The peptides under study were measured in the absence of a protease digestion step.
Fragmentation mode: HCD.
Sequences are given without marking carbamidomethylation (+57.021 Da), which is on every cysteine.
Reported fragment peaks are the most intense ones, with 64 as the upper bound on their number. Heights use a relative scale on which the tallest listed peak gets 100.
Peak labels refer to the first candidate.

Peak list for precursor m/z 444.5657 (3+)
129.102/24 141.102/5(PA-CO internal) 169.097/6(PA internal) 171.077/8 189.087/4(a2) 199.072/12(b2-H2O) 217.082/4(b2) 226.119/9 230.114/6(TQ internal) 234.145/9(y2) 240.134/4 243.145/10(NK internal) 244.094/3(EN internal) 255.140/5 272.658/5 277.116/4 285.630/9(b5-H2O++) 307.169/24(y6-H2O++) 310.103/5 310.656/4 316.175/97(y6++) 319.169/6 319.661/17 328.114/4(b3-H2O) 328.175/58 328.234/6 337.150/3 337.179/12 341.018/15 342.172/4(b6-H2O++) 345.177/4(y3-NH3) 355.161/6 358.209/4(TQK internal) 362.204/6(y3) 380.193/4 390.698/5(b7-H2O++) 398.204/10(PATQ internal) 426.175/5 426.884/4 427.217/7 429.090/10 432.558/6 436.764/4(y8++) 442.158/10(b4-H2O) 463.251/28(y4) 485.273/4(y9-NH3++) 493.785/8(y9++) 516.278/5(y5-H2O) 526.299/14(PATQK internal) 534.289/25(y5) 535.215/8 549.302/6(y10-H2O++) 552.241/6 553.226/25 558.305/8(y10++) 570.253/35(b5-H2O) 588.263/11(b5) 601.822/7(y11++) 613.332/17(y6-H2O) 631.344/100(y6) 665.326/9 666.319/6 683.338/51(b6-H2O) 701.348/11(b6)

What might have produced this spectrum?
  ESENKIPATQKS - 99%

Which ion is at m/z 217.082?
For m/z 217.082, the assignment is b2: the first 2 residues (ES), charge 1+.